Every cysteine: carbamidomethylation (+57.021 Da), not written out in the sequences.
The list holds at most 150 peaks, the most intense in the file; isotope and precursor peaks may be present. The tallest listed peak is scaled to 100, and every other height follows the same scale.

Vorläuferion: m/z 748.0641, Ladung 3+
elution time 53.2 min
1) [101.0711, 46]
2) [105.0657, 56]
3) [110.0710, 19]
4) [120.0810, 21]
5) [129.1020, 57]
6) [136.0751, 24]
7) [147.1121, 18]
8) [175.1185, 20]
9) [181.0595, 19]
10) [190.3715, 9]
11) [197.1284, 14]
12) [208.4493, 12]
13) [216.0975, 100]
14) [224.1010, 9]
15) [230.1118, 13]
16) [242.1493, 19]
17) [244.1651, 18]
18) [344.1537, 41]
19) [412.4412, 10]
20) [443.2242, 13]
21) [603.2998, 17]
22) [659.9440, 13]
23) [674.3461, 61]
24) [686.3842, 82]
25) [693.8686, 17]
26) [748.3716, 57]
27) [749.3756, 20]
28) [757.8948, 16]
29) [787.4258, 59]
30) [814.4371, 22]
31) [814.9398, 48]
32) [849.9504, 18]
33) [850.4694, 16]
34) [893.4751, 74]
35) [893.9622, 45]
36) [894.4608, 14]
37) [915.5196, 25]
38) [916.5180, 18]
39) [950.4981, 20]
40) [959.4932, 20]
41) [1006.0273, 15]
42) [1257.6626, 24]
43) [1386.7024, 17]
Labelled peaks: 101.0711 is imm(Q); 175.1185 is y1; 216.0975 is b2; 242.1493 is QL internal; 344.1537 is b3; 603.2998 is y5; 674.3461 is y6; 693.8686 is y12^2+; 757.8948 is y13^2+; 787.4258 is y7; 814.4371 is y14^2+; 849.9504 is y15^2+; 893.4751 is y16^2+; 915.5196 is y8; 916.5180 is y8 13C; 1006.0273 is b18^2+; 1257.6626 is y11; 1386.7024 is y12
Peptide matches:
1. SQQLSALQEENVKLAEELGR (near certain)
PTMs: none | Molecular formula: C94H160N28O35 | Precursor mass error: +4.6 ppm | Share of listed intensity explained: 48% | Protein: CAP-Gly domain-containing linker protein 1 (CLIP1, P30622) | Species: Homo sapiens

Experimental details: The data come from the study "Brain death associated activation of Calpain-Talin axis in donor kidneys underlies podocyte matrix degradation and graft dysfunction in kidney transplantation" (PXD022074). Source species: Homo sapiens. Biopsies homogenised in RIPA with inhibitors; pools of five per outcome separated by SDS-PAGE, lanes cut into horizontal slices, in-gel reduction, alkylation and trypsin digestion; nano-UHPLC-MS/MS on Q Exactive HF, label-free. Recorded for this sample: run type: fraction series; material: kidney cortex biopsy, pooled; fraction: gel slice 06. Proteins were digested with trypsin. What were the spectra measured on? Q Exactive HF.